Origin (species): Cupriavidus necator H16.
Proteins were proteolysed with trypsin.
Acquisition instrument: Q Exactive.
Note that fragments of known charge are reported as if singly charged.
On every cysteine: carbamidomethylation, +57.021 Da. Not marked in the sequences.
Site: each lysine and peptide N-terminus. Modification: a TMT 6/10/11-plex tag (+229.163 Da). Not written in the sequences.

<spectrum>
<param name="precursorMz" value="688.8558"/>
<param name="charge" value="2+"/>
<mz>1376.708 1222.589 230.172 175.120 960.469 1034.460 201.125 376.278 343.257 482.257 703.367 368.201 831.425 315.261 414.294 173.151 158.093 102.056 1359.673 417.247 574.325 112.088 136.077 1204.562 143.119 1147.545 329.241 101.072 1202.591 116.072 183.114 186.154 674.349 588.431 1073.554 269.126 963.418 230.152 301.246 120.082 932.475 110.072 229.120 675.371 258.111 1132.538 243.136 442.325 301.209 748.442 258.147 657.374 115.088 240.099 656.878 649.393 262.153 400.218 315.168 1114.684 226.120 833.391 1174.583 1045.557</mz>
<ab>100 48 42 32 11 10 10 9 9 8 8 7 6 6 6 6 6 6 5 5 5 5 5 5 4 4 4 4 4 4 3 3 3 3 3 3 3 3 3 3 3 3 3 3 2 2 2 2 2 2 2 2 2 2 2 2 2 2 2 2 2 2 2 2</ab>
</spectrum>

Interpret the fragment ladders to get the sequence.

The neutral mass is 1375.697 Da for the 2+ precursor at m/z 688.8558.

From the C-terminus, the y series, with water plus one proton (19.018) as its origin:
y1 175.120: +156.102 = R
y3 417.247: +242.127 = a gap that fits E + L/I (order open)
y5 674.349: +257.102 = a gap that fits A + W, or C(+57.02) + P, or E + Q (order open)
y7 963.418: +289.069 = a gap that fits C(+57.02) + E (order open)
y8 1034.460: +71.042 = A
How far from the last y ion to MH+? 342.24 = L/I with the terminal +229.16

b series, N-terminal residue first, counted from a proton (1.007):
b1 343.257: +342.250 = L/I with the terminal +229.16
b2 414.294: +71.037 = A
b3 574.325: +160.031 = C(+57.02)
b4 703.367: +129.042 = E
b5 831.425: +128.058 = Q
b6 960.469: +129.044 = E
b7 1073.554: +113.085 = L/I
b8 1202.591: +129.037 = E
From the final b ion to the full peptide (MH+, water subtracted): 156.10 = R

Result: LACEQELER, 1375.697 Da (calculated). The steps do not tell L from I, so the letters chosen there are not shown by the ladders.

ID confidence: very high
Fragment assignments:
mz,ion
101.072,imm. Q
102.056,imm. E
112.088,imm. R-NH3
158.093,y1-NH3
175.120,y1
230.172,intact tag
315.261,a1
343.257,b1
400.218,y3-NH3
414.294,b2
417.247,y3
574.325,b3
674.349,y5
675.371,a4
703.367,b4
831.425,b5
932.475,a6
960.469,b6
963.418,y7
1034.460,y8
1045.557,a7
1073.554,b7
1202.591,b8
1376.708,precursor